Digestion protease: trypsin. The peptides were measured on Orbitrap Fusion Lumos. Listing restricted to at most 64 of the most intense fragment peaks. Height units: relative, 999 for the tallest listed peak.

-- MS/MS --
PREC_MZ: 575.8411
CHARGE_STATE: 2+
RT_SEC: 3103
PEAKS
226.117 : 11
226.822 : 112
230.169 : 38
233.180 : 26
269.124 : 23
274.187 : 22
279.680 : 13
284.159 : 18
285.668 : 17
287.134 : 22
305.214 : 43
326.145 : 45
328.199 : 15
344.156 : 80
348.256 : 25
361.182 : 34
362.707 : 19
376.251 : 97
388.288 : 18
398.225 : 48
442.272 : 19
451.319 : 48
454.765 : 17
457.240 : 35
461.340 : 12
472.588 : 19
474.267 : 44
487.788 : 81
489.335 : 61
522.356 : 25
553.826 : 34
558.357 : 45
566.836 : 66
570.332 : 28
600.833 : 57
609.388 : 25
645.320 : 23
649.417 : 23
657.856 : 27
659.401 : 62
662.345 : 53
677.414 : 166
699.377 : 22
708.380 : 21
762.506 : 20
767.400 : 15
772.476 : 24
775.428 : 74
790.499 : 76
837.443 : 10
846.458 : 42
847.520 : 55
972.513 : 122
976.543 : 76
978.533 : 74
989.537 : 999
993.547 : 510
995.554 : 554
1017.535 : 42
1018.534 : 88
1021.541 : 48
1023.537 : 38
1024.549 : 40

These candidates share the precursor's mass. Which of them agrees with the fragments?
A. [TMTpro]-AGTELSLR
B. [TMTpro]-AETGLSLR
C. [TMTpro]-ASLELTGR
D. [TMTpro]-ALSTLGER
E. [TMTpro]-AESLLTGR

(D)

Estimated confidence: confident, 99%
Peak assignments:
287.134  y2-17
305.214  cleaved tag
344.156  y3-17
348.256  a1
361.182  y3
376.251  b1
457.240  y4-17
461.340  a2
474.267  y4
489.335  b2
558.357  b3-18
566.836  p-18(2+)
645.320  y6-17
649.417  a4
659.401  b4-18
662.345  y6
677.414  b4
762.506  a5
775.428  y7
790.499  b5
847.520  b6